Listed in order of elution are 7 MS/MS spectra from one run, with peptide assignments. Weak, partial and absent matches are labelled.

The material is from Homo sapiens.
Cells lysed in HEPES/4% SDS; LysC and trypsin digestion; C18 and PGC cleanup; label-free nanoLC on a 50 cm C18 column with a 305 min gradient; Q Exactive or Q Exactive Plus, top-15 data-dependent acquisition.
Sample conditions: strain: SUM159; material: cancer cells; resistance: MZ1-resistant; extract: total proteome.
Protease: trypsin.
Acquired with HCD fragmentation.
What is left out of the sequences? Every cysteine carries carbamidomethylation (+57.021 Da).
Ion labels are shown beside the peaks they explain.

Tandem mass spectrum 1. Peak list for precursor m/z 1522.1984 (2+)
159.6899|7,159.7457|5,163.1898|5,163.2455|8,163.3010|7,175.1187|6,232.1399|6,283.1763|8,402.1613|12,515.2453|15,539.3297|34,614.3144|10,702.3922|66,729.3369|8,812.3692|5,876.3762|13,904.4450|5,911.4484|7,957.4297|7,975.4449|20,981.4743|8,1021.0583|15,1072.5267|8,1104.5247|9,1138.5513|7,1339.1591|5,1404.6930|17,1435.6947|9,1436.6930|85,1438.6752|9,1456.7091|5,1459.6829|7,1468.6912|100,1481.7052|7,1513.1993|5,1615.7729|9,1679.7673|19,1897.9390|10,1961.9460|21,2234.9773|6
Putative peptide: unidentified

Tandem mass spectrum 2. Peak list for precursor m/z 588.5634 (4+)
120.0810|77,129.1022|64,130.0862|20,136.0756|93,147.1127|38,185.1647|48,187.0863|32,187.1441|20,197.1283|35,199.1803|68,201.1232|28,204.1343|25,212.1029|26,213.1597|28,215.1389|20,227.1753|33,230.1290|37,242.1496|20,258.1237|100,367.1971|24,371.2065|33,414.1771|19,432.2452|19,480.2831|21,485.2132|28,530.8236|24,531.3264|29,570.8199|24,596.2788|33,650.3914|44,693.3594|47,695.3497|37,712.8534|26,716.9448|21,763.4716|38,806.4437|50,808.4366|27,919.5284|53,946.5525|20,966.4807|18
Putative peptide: no reliable match

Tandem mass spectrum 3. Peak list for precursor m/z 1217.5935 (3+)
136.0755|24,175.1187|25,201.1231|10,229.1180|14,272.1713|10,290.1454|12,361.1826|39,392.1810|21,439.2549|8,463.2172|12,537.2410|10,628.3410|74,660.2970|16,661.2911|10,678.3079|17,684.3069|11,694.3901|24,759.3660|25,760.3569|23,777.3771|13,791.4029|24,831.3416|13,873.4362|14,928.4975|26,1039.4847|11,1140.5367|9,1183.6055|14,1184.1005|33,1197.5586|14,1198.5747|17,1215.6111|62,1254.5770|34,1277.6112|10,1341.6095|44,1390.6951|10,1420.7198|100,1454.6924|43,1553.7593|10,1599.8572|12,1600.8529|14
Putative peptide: unassigned

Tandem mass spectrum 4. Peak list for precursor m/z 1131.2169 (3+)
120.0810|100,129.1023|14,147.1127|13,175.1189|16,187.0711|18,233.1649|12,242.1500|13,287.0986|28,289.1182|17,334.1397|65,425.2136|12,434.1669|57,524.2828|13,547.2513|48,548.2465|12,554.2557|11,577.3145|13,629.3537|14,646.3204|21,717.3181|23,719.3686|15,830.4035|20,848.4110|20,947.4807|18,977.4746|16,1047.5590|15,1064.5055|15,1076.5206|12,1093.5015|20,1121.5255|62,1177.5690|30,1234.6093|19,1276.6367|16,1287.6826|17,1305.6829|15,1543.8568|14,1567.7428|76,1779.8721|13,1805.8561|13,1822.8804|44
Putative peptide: unknown

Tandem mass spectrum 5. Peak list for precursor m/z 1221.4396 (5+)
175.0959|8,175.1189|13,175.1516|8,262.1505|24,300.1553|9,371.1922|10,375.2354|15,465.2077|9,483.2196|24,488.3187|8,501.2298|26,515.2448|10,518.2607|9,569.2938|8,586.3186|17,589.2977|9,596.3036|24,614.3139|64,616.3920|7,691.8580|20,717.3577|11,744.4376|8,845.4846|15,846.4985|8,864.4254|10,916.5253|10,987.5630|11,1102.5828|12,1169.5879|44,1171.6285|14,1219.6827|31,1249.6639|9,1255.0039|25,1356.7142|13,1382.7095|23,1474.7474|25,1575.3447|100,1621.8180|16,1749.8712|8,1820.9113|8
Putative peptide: not identified

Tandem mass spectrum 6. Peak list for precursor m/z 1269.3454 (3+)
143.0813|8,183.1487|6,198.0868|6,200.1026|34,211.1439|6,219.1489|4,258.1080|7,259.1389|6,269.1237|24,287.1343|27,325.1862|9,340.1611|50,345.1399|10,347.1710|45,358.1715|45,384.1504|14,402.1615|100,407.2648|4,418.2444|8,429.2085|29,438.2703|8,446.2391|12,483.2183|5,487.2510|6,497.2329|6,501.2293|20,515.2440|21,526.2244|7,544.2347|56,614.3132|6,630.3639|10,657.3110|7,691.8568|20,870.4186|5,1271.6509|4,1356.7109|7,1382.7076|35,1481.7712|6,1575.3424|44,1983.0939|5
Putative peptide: no peptide assigned

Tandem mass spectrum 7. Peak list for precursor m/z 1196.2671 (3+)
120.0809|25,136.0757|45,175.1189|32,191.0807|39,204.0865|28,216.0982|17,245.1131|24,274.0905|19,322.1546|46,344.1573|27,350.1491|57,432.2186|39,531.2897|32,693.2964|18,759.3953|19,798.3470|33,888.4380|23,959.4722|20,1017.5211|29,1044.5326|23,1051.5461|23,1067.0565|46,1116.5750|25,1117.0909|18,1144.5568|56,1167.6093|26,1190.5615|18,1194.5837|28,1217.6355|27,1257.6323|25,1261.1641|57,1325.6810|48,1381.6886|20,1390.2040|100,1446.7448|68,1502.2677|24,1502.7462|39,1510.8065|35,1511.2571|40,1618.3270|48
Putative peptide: no reliable match